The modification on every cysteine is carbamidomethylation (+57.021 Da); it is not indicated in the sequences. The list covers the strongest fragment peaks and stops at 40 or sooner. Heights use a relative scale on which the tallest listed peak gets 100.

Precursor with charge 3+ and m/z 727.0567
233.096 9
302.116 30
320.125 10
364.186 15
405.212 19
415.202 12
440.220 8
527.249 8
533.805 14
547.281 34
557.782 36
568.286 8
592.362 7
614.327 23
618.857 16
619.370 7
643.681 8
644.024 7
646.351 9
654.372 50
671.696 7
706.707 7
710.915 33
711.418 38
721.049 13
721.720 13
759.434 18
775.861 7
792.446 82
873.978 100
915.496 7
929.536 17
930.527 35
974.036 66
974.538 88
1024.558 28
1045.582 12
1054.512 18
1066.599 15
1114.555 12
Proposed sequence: MTSLYYLAGLHGLLVAGTGNK - weak; alternatively MTSLYYLAGIHGLLVAGTGNK - weak
Precursor neutral mass: 2178.148 Da
Assigned peaks for the first candidate:
547.281: y6
646.351: y7
759.434: y8
929.536: y10
1066.599: y11
533.805: y11++
618.857: y13++
654.372: y14++
710.915: y15++
792.446: y16++
873.978: y17++
930.527: y18++
974.036: y19++
1024.558: y20++
233.096: b2
320.125: b3
302.116: b3-H2O
415.202: b4-H2O
721.049: p-H2O+++
364.186: internal SLY
405.212: internal YLAG
440.220: internal LYY
527.249: internal SLYY
711.418: y15++ isotope
974.538: y19++ isotope

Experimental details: The sample originates from Flavobacterium sp. F52. Sample details: material: whole cells; medium: minimal A medium with glucose. The proteins had been digested by trypsin. Instrument | Orbitrap Fusion.